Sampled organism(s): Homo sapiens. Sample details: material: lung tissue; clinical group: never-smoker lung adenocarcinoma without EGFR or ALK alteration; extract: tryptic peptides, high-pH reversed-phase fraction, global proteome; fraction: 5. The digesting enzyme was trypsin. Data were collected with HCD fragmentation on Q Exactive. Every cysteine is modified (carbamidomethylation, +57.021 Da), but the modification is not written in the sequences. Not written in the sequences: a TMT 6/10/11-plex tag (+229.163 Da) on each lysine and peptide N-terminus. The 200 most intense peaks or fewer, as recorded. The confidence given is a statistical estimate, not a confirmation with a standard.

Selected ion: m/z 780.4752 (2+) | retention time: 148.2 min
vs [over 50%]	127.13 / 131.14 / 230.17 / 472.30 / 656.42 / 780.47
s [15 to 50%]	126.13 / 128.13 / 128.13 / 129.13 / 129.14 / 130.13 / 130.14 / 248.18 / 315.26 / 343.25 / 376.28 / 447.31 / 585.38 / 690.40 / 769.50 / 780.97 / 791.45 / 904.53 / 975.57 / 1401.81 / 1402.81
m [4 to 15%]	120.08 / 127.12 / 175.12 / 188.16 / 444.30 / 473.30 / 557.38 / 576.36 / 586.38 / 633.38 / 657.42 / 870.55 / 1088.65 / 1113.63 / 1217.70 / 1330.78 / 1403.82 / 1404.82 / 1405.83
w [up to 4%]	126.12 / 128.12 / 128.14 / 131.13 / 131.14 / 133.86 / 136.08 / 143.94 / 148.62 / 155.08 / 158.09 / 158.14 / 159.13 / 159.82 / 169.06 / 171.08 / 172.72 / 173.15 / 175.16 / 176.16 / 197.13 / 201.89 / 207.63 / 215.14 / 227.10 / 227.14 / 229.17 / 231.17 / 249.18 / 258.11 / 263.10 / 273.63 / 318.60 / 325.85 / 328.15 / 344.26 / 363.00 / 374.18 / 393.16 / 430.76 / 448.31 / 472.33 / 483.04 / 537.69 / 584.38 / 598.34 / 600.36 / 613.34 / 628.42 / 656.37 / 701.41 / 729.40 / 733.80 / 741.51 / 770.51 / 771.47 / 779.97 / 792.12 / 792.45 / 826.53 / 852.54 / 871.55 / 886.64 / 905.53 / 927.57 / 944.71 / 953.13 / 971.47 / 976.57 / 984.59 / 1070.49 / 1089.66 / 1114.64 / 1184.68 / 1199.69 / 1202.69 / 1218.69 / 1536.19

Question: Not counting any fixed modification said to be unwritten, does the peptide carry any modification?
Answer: No, none to report.

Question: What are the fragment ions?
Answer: [(126.12, "reporter"), (126.13, "reporter"), (127.12, "reporter"), (127.13, "reporter"), (128.12, "reporter"), (128.13, "reporter"), (128.13, "reporter"), (128.14, "reporter"), (129.13, "reporter"), (129.14, "reporter"), (130.13, "reporter"), (130.14, "reporter"), (131.13, "reporter"), (131.14, "reporter"), (131.14, "reporter"), (197.13, "internal LT-H2O"), (215.14, "internal LT"), (230.17, "intact tag"), (231.17, "intact tag isotope"), (258.11, "internal GEA"), (315.26, "a(1)+"), (343.25, "b(1)+"), (344.26, "b(1)+ isotope"), (376.28, "y(1)+"), (444.30, "a(2)+"), (447.31, "y(2)+"), (448.31, "y(2)+ isotope"), (472.30, "b(2)+"), (473.30, "b(2)+ isotope"), (557.38, "a(3)+"), (576.36, "y(3)+"), (585.38, "b(3)+"), (586.38, "b(3)+ isotope"), (628.42, "a(4)+"), (633.38, "y(4)+"), (656.42, "b(4)+"), (657.42, "b(4)+ isotope"), (690.40, "y(5)+"), (741.51, "a(5)+"), (769.50, "b(5)+"), (770.51, "b(5)+ isotope"), (771.47, "prec-H2O++"), (780.47, "prec++"), (780.97, "prec++ isotope"), (791.45, "y(6)+"), (792.45, "y(6)+ isotope"), (852.54, "b(6)-H2O+"), (870.55, "b(6)+"), (871.55, "b(6)+ isotope"), (904.53, "y(7)+"), (927.57, "b(7)+"), (975.57, "y(8)+"), (976.57, "y(8)+ isotope"), (984.59, "b(8)+"), (1088.65, "y(9)+"), (1089.66, "y(9)+ isotope"), (1113.63, "b(9)+"), (1114.64, "b(9)+ isotope"), (1184.68, "b(10)+"), (1199.69, "y(10)-H2O+"), (1217.70, "y(10)+"), (1218.69, "y(10)+ isotope")]

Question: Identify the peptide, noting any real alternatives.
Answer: LELALTGGEAK (0.99)

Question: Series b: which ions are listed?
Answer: b1, b2, b3, b4, b5, b6, b7, b8, b9 and b10.